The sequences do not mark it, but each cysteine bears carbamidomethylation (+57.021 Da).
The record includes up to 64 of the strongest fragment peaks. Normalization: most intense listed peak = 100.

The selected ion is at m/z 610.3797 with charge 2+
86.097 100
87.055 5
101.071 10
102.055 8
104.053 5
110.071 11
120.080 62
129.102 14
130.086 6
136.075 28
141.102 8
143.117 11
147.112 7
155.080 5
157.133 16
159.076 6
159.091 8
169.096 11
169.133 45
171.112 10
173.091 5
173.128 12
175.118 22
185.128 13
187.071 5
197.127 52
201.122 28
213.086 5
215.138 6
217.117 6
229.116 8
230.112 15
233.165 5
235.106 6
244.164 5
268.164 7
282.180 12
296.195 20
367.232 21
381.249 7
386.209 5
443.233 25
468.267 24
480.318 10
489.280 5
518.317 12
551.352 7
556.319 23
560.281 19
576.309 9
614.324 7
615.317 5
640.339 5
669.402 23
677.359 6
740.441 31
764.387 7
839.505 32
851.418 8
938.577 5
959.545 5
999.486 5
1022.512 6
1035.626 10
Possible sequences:
1) ALPVVAIIGRPN (prob. 99%)
Mods: none
Molecular formula: C56H98N16O14
Calculated monoisotopic mass: 1218.7448 Da
Error: +0.0 ppm
Cleavage: one end was not made by the enzyme
Stretches of unproven order: A1-L2, P11-N12
Peak labels: 230.112 = y2; 386.209 = y3; 443.233 = y4; 556.319 = y5; 669.402 = y6; 740.441 = y7; 839.505 = y8; 938.577 = y9; 1035.626 = y10; 518.317 = y10^2; 185.128 = b2; 282.180 = b3; 381.249 = b4; 480.318 = b5; 551.352 = b6; 213.086 = y2-17; 157.133 = a2; 296.195 = PVV internal; 367.232 = PVVA internal; 86.097 = immonium L/I; 87.055 = immonium N

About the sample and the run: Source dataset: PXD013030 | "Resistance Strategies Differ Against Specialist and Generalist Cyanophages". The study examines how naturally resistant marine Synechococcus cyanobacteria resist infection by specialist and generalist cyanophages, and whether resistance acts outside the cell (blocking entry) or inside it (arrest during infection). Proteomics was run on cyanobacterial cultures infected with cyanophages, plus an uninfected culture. Digestion was done with trypsin. MS/MS on Q Exactive, fragmentation by HCD.